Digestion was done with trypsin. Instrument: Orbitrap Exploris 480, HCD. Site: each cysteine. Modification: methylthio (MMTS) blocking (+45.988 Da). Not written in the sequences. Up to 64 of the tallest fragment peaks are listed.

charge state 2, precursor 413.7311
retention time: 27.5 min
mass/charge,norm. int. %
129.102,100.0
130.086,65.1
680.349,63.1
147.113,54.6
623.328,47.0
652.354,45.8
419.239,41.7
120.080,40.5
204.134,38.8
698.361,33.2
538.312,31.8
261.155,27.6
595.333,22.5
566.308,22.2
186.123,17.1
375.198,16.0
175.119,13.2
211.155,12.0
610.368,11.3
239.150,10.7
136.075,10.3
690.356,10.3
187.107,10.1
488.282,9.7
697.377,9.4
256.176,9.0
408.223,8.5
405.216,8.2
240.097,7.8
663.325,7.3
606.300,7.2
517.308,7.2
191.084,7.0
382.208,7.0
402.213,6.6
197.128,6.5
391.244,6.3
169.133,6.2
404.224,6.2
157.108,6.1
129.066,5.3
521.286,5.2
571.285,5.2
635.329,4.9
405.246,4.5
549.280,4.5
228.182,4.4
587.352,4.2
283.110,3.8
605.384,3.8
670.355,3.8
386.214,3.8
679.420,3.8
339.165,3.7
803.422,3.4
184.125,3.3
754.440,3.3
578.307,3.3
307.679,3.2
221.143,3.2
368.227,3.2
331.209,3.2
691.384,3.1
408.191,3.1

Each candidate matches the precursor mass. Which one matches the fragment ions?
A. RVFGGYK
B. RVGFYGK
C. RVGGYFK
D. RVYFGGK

D, peptide RVYFGGK. A count of matched b and y ions gives 5 for A, 7 for B, 5 for C and 11 for D.

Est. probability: 0.99
Interpreted peaks:
129.102 y1-H2O
130.086 y1-NH3
680.349 b6
147.113 y1
623.328 b5
652.354 a6
419.239 b3
120.080 imm F
204.134 y2
538.312 a4
261.155 y3
595.333 a5
566.308 b4
186.123 y2-H2O
239.150 b2-NH3
136.075 imm Y
187.107 y2-NH3
256.176 b2
408.223 y4
405.216 precursor-NH3++
663.325 b6-NH3
606.300 b5-NH3
402.213 b3-NH3
391.244 a3
571.285 y5
549.280 b4-NH3
228.182 a2
670.355 y6